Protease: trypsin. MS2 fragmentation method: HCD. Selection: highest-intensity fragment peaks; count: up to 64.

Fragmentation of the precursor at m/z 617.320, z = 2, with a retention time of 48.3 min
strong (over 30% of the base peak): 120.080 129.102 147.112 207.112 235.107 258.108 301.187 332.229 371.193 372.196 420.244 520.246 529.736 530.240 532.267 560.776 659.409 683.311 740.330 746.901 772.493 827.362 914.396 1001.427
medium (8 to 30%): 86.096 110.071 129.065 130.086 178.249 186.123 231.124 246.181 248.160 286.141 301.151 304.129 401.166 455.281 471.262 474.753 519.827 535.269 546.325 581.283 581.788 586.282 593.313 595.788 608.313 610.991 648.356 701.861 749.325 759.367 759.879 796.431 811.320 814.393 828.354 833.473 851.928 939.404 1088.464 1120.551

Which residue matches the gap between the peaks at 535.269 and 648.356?
The gap amounts to 113.087; the matching residue is leucine or isoleucine (L/I) at residue mass 113.084.

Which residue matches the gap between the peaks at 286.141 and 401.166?
For a gap of 115.025, the match is aspartate (D), with residue mass 115.027.

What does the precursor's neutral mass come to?
Taking the proton mass 1.00728 off the m/z and then multiplying by 2 gives 1232.625 Da.

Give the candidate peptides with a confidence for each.
LGDDGKIDTATK
Reliability: 99%
Other candidates: -

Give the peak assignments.
301.187 = y3-H2O, 129.102 = y1-H2O, 147.112 = y1, 560.776 = y11^2+, 532.267 = y10^2+, 420.244 = y4, 648.356 = y6, 608.313 = parent-H2O^2+, 248.160 = y2, 130.086 = y1-NH3, 586.282 = b6, 535.269 = y5, 814.393 = b8, 474.753 = y9^2+, 833.473 = y8, 86.096 = imm L/I, 1120.551 = y11, 401.166 = b4, 301.151 = internal DGK, 286.141 = b3
Apparently also in the isolation window: FSSSSGYGGGSSR (2+, m/z 618.27): 235.107 = b2, 520.246 = y6, 683.311 = y7, 740.330 = y8, 827.362 = y9, 914.396 = y10, 1001.427 = y11, 1088.464 = y12